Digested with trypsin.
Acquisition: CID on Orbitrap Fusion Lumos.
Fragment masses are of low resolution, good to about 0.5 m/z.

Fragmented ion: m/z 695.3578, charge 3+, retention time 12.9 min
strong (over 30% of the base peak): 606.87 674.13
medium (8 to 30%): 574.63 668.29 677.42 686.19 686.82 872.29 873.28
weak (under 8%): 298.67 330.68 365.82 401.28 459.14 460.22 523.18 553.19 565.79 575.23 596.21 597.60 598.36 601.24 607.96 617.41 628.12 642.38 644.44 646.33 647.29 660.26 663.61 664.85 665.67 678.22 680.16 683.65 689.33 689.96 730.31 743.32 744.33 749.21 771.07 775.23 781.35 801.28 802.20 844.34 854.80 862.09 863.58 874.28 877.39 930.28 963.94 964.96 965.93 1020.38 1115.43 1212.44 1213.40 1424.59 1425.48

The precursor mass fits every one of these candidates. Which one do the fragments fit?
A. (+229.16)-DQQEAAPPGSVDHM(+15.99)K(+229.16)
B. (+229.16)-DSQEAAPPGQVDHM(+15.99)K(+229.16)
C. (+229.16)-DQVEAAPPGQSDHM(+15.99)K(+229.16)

The peptide is (+229.16)-DQQEAAPPGSVDHM(+15.99)K(+229.16) (A). The b and y ion matches total 17 for A, 9 for B and 8 for C.

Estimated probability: 99%
What each peak is: y9++ at 606.87 | b6 at 872.29 | b6 iso1 at 873.28 | y11++ at 677.42 | y14-H2O+++ at 574.63 | b5 at 801.28 | parent-H2O+++ at 689.33 | y3++ at 330.68 | y3 at 660.26 | b13++ at 781.35 | y8 at 1115.43 | b14++ at 854.80 | b9-H2O++ at 553.19 | b5 iso1 at 802.20